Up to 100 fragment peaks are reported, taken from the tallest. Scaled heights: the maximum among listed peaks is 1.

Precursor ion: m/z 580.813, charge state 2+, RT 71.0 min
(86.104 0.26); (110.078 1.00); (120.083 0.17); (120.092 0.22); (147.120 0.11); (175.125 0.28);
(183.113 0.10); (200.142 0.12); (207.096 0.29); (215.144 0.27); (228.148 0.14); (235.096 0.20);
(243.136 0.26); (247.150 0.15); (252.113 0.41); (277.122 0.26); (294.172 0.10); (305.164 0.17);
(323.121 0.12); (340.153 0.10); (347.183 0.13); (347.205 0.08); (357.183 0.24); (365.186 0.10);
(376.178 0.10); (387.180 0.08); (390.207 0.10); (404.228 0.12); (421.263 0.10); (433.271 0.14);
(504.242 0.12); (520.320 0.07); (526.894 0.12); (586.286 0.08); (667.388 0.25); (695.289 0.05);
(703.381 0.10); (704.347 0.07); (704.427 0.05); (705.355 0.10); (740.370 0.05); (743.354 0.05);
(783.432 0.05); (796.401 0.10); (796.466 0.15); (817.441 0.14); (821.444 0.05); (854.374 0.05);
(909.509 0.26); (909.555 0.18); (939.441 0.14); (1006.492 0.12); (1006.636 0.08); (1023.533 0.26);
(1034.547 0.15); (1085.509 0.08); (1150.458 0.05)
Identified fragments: {"175.13": "y(1)", "421.26": "y(3)", "520.32": "y(4)", "667.39": "y(5)", "796.47": "y(6)", "909.51": "y(7)", "1023.53": "y(8)", "252.11": "b(2)", "365.19": "b(3)", "740.37": "b(6)", "305.16": "y(2)-NH3", "404.23": "y(3)-NH3", "390.21": "y(6)-NH3 2+", "1006.49": "y(8)-NH3", "347.18": "b(3)-H2O", "821.44": "b(7)-H2O", "376.18": "internal EFV", "504.24": "internal NLEF", "120.08": "imm F"}
Assignment: HNLEFVVFR - almost certain, 99%
Mods: none
Formula: C55H81N15O13
Explained intensity: 34%
Backbone bonds with an ion: 7 of 8
From protein: Epoxyqueuosine reductase QueH (queH, O24926)
Location: 136-144
Species: Helicobacter pylori
Order not fixed by the main ion series: V7-F8

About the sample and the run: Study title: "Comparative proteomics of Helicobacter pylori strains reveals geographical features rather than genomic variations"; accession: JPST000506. Conditions of this sample: organism: Helicobacter pylori. Digestion of the proteins employed trypsin.